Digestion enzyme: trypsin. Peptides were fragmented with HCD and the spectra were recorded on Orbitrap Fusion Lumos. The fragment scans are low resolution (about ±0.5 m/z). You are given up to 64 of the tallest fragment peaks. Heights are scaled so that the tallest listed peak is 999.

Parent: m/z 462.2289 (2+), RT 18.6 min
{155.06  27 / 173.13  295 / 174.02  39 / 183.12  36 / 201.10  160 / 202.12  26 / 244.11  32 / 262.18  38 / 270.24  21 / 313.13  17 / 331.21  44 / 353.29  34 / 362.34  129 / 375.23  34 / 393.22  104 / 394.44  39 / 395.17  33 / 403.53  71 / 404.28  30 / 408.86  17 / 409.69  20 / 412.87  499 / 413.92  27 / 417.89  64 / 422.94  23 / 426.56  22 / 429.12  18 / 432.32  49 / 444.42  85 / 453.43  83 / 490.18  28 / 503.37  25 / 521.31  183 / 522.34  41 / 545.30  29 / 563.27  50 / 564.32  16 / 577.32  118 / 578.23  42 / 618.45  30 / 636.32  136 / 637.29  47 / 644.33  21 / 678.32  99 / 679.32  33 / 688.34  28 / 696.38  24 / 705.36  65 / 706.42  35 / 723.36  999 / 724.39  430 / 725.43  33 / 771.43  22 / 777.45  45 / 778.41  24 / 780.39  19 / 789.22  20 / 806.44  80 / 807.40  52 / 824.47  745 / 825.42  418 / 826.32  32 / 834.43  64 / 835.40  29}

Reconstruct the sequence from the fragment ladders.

The uncharged mass of the precursor at m/z 462.2289 (2+) is 922.443 Da.

y fragments, read from the C-terminus, starting with one water and one proton (19.018):
y2 262.18: +243.16 = a gap, perhaps D + K/Q, or E + N, or G + W, or R + S
y3 393.22: +131.04 = M
y4 521.31: +128.09 = K/Q
y5 636.32: +115.01 = D
y6 723.36: +87.04 = S
y7 824.47: +101.11 = T
From the last y ion up to MH+: 98.98 = V

b ladder as read from the N-terminus, with a proton (1.007) as the base:
b2 201.10: +200.09 = a gap, perhaps A + E, or C + P, or L/I + S, or T + V
b? 777.45: +576.35 = a gap that this step does not resolve
Subtracting water and the last b ion from MH+: 127.99 = K/Q

Given the precursor mass, the b ion at 777.45 and the y ion at 262.18 break bonds that are 115.17 apart: D

The spectrum is assigned to VTSDKMDK, calculated mass 922.443 Da. Note that the steps do not separate K from Q.

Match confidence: 99%
What each peak is: 262.18 = y2, 393.22 = y3, 521.31 = y4, 636.32 = y5, 723.36 = y6, 362.34 = y6^2+, 824.47 = y7, 412.87 = y7^2+, 201.10 = b2, 777.45 = b7, 705.36 = y6-H2O, 806.44 = y7-H2O, 183.12 = b2-H2O, 270.24 = b3-H2O, 644.33 = b6-H2O, 173.13 = a2, 453.43 = prec-H2O^2+, 522.34 = y4 iso1, 637.29 = y5 iso1, 724.39 = y6 iso1, 778.41 = b7 iso1, 825.42 = y7 iso1